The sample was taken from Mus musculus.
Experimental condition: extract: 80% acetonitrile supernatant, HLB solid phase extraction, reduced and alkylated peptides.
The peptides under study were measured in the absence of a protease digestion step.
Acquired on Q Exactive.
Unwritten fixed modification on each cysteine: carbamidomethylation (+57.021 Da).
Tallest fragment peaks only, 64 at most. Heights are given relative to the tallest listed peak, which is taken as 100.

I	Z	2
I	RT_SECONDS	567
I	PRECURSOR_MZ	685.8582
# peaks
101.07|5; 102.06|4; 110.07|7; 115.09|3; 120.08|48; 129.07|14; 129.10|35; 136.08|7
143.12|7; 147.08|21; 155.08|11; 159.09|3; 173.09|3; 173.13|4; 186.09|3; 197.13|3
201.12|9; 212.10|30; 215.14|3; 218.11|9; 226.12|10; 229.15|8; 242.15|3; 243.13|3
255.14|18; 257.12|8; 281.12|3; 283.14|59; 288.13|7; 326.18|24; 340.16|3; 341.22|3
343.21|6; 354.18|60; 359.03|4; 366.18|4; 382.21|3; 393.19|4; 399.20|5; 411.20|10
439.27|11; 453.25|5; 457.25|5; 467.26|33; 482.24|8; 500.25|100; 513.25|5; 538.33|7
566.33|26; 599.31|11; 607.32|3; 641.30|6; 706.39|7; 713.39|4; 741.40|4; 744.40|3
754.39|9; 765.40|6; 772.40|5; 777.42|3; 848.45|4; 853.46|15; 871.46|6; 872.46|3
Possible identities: {"GTFPGAGALVPGGAAGA": 0.90}
Theoretical neutral mass: 1369.6990 Da
Intensity explained: 63%
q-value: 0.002
Precursor neutral mass: 1369.702 Da
Stretches of unproven order: G1-L9, P11-A14, G16-A17
What each peak is: F immonium 120.08 | y2-H2O+ 129.07 | y2+ 147.08 | internal GAG 186.09 | internal PGG 212.10 | y3+ 218.11 | internal PGA 226.12 | internal GAL 242.15 | internal GAGA 257.12 | internal PGAG 283.14 | b3-H2O+ 288.13 | internal GALV 341.22 | internal PGAGA 354.18 | internal PGGAAG 411.20 | internal PGAGAL 467.26 | y7+ 500.25 | b6-H2O+ 513.25 | y8+ 599.31 | b8-H2O+ 641.30 | a9+ 744.40 | b9-H2O+ 754.39 | b9+ 772.40 | b10-H2O+ 853.46 | b10+ 871.46